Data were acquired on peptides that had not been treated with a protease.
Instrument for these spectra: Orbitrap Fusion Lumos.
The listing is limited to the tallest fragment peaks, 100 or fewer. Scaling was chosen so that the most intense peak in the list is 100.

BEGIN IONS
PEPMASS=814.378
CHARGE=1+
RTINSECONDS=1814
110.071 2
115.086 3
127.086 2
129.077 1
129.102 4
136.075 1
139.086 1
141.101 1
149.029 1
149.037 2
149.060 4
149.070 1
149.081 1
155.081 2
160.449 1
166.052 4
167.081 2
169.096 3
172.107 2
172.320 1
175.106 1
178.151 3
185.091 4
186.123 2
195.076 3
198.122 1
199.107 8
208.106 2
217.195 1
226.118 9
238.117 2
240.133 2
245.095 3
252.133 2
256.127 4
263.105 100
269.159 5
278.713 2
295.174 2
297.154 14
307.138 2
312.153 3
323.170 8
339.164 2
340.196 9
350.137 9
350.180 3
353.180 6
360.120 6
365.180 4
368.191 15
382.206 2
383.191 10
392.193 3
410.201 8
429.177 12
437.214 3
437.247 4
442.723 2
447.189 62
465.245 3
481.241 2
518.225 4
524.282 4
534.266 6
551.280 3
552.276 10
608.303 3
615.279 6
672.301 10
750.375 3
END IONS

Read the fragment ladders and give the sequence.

Neutral precursor mass: 813.371 Da, from m/z 814.378 at charge 1+.

y ladder as read from the C-terminus, with water plus a proton (19.018) as the base:
y1 166.052: +147.034 = M(+15.99)
y2 263.105: +97.053 = P
y3 350.137: +87.032 = S
y4 447.189: +97.052 = P
y5 518.225: +71.036 = A
y6 615.279: +97.054 = P
y7 672.301: +57.022 = G
Gap from the last y ion to MH+: 142.08 = perhaps A + A

From a start of one proton (1.007), the b ions read from the N-terminal end:
b(n) 297.154: +296.147 = an open gap
b(n) 368.191: +71.037 = A
b(n) 465.245: +97.054 = P
b(n) 552.276: +87.031 = S
MH+ - H2O - last b ion: 244.09 = perhaps M(+15.99) + P (order unknown)

Result: [142.08]GPAPSPM[+15.9949], incomplete where a mass is shown.

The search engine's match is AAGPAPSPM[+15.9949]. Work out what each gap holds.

- AA: calculated 142.074, observed 142.08
Whole peptide: calculated 813.369 Da, measured 813.371.

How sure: 99%
Ion assignments: {"y1": 166.052, "y2": 263.105, "y3": 350.137, "y4": 447.189, "y5": 518.225, "y6": 615.279, "y7": 672.301, "b4": 297.154, "b5": 368.191, "b6": 465.245, "b7": 552.276, "y2-CH4SO": 199.107, "y2-H2O": 245.095, "y4-CH4SO": 383.191, "y4-H2O": 429.177, "y6-CH4SO": 551.280, "y7-CH4SO": 608.303, "b5-H2O": 350.180, "b7-H2O": 534.266, "a2": 115.086, "a3": 172.107, "a4": 269.159, "a5": 340.196, "a6": 437.247, "a7": 524.282, "p-CH4SO": 750.375, "int GP-CO": 127.086, "int PA-CO": 141.101, "int GP": 155.081, "int PS-H2O": 167.081, "int PA": 169.096, "int PS": 185.091, "int AGP": 226.118, "int APS-H2O": 238.117, "int APS": 256.127, "int GPAP": 323.170, "int PAPS": 353.180}